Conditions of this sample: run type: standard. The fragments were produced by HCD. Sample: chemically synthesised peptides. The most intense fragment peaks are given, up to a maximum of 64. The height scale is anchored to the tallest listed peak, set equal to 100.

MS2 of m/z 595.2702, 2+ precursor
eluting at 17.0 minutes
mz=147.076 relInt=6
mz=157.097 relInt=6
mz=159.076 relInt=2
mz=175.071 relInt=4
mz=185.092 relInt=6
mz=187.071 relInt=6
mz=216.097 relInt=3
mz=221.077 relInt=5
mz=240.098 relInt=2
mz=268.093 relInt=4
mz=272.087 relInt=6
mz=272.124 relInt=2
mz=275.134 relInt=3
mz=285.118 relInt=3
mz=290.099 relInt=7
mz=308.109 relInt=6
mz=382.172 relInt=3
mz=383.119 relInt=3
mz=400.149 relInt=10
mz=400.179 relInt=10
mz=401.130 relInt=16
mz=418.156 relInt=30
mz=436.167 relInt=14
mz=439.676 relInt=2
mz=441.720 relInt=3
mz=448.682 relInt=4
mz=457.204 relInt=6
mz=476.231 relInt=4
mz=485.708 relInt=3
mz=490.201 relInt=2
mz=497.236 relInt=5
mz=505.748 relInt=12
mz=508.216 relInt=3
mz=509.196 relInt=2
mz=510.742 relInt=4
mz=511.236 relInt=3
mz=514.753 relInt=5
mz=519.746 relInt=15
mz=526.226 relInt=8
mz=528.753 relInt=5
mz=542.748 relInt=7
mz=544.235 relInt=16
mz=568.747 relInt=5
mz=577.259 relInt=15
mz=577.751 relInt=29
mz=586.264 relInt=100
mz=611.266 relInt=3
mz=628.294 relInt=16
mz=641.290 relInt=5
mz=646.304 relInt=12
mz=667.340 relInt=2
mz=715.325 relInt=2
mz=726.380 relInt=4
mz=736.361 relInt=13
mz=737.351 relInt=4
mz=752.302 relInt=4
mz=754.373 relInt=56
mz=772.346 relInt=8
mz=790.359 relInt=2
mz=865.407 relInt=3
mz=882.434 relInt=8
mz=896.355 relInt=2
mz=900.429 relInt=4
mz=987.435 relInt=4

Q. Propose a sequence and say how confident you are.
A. SPSQGSPIQSSD (prob. 0.99)

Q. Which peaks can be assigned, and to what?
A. 586.264 (prec-H2O^2+) | 754.373 (b8) | 418.156 (y4-H2O) | 544.235 (b6) | 628.294 (y6-H2O) | 436.167 (y4) | 736.361 (b8-H2O) | 646.304 (y6) | 400.179 (b4) | 526.226 (b6-H2O) | 772.346 (y8-H2O) | 882.434 (b9) | 290.099 (y3-H2O) | 185.092 (b2) | 308.109 (y3) | 147.076 (internal SS-CO) | 457.204 (b5) | 157.097 (a2) | 221.077 (y2) | 641.290 (b7) | 987.435 (y10-H2O) | 175.071 (internal SS) | 737.351 (b8-NH3) | 726.380 (a8) | 865.407 (b9-NH3) | 216.097 (internal SQ) | 382.172 (b4-H2O) | 715.325 (y7-H2O) | 790.359 (y8) | 272.124 (b3)

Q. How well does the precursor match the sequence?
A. Theory gives m/z 595.2702; the error is then 0.0 ppm.

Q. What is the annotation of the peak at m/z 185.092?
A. The annotation at m/z 185.092 is b2, which stands for the first 2 residues (SP), charge 1+.

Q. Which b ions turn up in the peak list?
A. b2, b3, b4, b5, b6, b7, b8 and b9.